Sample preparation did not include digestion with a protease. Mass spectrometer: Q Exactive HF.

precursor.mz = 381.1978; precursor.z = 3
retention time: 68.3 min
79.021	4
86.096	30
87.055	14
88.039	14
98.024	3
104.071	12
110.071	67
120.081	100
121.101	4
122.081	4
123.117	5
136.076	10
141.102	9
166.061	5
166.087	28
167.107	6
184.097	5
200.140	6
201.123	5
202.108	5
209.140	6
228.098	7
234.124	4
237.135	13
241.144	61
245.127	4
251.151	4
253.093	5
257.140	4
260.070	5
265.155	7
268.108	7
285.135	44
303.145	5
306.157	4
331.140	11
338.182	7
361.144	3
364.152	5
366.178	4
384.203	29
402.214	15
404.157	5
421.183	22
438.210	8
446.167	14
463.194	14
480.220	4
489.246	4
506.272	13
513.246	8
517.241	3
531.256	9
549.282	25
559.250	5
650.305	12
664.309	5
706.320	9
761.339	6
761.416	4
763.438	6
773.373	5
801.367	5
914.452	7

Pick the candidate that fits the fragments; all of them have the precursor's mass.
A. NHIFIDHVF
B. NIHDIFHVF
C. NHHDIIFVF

Candidate B. Matched b and y ion counts: 4 for A, 6 for B and 2 for C.

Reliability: 0.99
Annotated peaks: immonium L/I at 86.096, a_1 at 87.055, immonium D at 88.039, immonium H at 110.071, immonium F at 120.081, y_1 at 166.087, a_2 at 200.140, HV-CO internal at 209.140, HV internal at 237.135, IH internal at 251.151, HD internal at 253.093, FH-CO internal at 257.140, y_2 at 265.155, FH internal at 285.135, IHD internal at 366.178, y_3-H2O at 384.203, y_3 at 402.214, b_4-NH3 at 463.194, b_4 at 480.220, HDIF internal at 513.246, y_4 at 549.282, y_7 at 914.452